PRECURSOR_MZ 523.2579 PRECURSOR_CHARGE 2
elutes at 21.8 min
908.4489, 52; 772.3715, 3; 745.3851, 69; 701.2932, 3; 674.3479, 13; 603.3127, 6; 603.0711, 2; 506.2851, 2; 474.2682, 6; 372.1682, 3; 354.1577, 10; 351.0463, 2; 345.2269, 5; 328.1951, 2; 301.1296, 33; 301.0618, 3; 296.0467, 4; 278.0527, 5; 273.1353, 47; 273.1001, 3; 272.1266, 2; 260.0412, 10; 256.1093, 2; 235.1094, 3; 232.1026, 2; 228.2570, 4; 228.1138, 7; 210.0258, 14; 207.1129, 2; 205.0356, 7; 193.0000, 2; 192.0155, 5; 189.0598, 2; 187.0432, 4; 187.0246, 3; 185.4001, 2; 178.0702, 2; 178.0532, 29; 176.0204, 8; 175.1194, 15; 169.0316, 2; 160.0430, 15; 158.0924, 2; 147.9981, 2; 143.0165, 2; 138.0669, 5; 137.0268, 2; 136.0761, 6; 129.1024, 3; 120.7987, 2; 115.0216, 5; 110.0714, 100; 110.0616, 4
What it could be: {"HYAAEEVAR": "almost certain, 99%"}
PTMs: none
Chemical formula: C45H68N14O15
Calculated monoisotopic mass: 1044.4989 Da
Bonds covered: 7 of 8
Order not shown by the fragments: V7-A8
Peak identities:
908.4489, 52 (y8+); 772.3715, 3 (unknown); 745.3851, 69 (y7+); 701.2932, 3 (b6+); 674.3479, 13 (y6+); 603.3127, 6 (y5+); 603.0711, 2 (unknown); 506.2851, 2 (unknown); 474.2682, 6 (y4+); 372.1682, 3 (b3+); 354.1577, 10 (b3-H2O+); 351.0463, 2 (unknown); 345.2269, 5 (y3+); 328.1951, 2 (y3-NH3+); 301.1296, 33 (b2+); 301.0618, 3 (unknown); 296.0467, 4 (unknown); 278.0527, 5 (unknown); 273.1353, 47 (a2+); 273.1001, 3 (unknown); 272.1266, 2 (int. AAE); 260.0412, 10 (unknown); 256.1093, 2 (unknown); 235.1094, 3 (int. YA); 232.1026, 2 (unknown); 228.2570, 4 (unknown); 228.1138, 7 (unknown); 210.0258, 14 (unknown); 207.1129, 2 (int. YA-CO); 205.0356, 7 (unknown); 193.0000, 2 (unknown); 192.0155, 5 (unknown); 189.0598, 2 (unknown); 187.0432, 4 (unknown); 187.0246, 3 (unknown); 185.4001, 2 (unknown); 178.0702, 2 (unknown); 178.0532, 29 (unknown); 176.0204, 8 (unknown); 175.1194, 15 (y1+); 169.0316, 2 (unknown); 160.0430, 15 (unknown); 158.0924, 2 (y1-NH3+); 147.9981, 2 (unknown); 143.0165, 2 (unknown); 138.0669, 5 (unknown); 137.0268, 2 (unknown); 136.0761, 6 (Y immonium); 129.1024, 3 (unknown); 120.7987, 2 (unknown); 115.0216, 5 (unknown); 110.0714, 100 (H immonium); 110.0616, 4 (unknown)

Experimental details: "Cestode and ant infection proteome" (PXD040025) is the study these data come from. organism=Temnothorax nylanderi. The proteins were cleaved with trypsin. Spectra from Q Exactive HF, fragmentation method HCD.